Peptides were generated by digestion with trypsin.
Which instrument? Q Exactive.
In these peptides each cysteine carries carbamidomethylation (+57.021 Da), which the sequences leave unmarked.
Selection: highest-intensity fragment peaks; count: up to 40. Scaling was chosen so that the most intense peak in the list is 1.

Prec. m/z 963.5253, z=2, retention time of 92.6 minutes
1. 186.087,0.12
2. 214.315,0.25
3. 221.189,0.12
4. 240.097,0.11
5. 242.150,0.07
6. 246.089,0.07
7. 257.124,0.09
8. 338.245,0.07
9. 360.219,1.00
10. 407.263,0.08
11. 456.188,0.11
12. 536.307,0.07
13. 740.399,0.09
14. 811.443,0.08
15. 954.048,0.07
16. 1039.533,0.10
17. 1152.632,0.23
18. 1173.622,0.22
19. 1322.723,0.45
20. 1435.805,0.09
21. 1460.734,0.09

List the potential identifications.
QGASFIGILDIAGFEIFK
P(correct): 99%
Next best: none

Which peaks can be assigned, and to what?
  186.087 b2
  240.097 b3-NH3
  242.150 internal IAG
  257.124 b3
  407.263 y3
  536.307 y4
  740.399 y6
  811.443 y7
  1039.533 y9
  1152.632 y10
  1322.723 y12
  1435.805 y13